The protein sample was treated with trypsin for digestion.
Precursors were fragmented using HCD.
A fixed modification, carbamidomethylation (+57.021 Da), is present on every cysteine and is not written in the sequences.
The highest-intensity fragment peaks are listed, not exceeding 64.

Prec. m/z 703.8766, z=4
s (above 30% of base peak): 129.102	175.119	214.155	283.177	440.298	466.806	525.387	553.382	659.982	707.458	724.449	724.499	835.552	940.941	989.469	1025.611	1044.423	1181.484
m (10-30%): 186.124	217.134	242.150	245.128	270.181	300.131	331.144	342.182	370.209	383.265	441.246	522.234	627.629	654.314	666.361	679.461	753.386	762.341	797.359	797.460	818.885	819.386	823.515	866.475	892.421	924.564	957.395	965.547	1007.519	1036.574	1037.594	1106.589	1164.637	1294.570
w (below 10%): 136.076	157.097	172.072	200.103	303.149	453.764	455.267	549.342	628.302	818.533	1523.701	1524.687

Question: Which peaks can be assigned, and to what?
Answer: b8 at 835.55; b5 at 553.38; y16²⁺ at 989.47; internal QL-CO at 214.16; y16³⁺ at 659.98; internal PGK at 283.18; y8 at 1044.42; a5 at 525.39; y1 at 175.12; y9 at 1181.48; b7 at 707.46; b9²⁺ at 466.81; b4 at 440.30; y15²⁺ at 940.94; internal QL at 242.15; internal PF at 245.13; y13²⁺ M+1 at 819.39; internal PF-CO at 217.13; y7 at 957.40; y12²⁺ at 762.34; y14²⁺ at 892.42; y15³⁺ at 627.63; internal GK at 186.12; y10 at 1294.57; y13²⁺ at 818.89; internal PPF at 342.18; y6 at 797.36; y4 at 522.23; a7 at 679.46; b8-NH3 at 818.53; internal PPFL at 455.27

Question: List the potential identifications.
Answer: RVLALPGKPPFLTQLHSCFQTMDR
Conf.: firm
Other contenders: nothing close

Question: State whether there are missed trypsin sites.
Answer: After R1; 1 in total.

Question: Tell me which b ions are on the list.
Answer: b4, b5, b7, b8 and b9.

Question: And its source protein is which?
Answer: Protein kinase C beta type (PRKCB, P05771), residues 392 to 415.